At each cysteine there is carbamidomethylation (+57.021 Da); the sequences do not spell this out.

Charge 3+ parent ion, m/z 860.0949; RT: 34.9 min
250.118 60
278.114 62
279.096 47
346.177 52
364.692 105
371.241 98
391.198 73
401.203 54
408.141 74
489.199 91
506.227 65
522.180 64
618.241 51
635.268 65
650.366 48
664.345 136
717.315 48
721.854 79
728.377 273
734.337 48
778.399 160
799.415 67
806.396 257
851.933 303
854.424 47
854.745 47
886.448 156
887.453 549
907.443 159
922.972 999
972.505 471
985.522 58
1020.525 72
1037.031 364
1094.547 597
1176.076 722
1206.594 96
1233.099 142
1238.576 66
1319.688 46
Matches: {"LNYDEVAAFLDRGEVSAPMEPVR": "99%"}
Mods: none
Calculated monoisotopic mass: 2577.2533 Da
Mass error: +3.7 ppm
Explained intensity: 87%
Cleavages seen: 16 of 22
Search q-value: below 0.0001
Order not shown by the fragments: R12-E14, P18-E20, P21-R23
Ion assignments:
y3: 371.24
y6: 728.38
y6^2: 364.69
y7: 799.42
y8: 886.45
y9: 985.52
y12^2: 664.35
y13^2: 721.85
y14^2: 778.40
y15^2: 851.93
y16^2: 887.45
y17^2: 922.97
y18^2: 972.51
y19^2: 1037.03
y20^2: 1094.55
y21^2: 1176.08
y22^2: 1233.10
b3: 391.20
b4: 506.23
b5: 635.27
b6: 734.34
b4-NH3: 489.20
b5-NH3: 618.24
b6-NH3: 717.32
p-NH3^3: 854.42
internal NY-CO: 250.12
internal NY: 278.11
internal YD: 279.10
internal YDE: 408.14
internal NYDE: 522.18
Probably mixed in: TVAELDALTPGFSWGR/2 at m/z 860.44, with b4 401.20, y7 806.40, y8 907.44, y9 1020.53, y11 1206.59

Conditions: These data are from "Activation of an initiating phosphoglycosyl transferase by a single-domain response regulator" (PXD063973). The sample analysed here came from Myxococcus xanthus DK 1622. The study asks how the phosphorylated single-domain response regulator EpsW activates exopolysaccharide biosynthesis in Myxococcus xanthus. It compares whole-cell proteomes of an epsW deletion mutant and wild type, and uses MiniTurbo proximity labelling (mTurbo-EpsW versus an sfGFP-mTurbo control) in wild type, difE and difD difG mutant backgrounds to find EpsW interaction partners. The peptides come from proteins digested with trypsin. Instrument: Orbitrap Exploris 480, HCD.